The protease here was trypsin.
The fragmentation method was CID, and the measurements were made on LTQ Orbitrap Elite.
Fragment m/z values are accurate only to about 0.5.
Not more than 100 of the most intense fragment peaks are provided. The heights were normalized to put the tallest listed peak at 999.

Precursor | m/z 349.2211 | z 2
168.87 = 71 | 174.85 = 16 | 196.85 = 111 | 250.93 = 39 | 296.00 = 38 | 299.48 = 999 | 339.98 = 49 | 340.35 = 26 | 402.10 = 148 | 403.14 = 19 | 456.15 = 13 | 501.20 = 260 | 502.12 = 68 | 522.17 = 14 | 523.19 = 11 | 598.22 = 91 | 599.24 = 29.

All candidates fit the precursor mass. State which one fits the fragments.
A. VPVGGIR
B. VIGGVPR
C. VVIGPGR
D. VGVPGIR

A fits best. b and y ions matched in the spectrum: 9 for A, 4 for B, 4 for C and 4 for D.

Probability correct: 0.95
Annotated peaks: {"402.10": "y4", "501.20": "y5", "250.93": "y5^2", "598.22": "y6", "299.48": "y6^2", "196.85": "b2", "296.00": "b3", "523.19": "b6", "168.87": "a2", "403.14": "y4 13C", "502.12": "y5 13C", "599.24": "y6 13C"}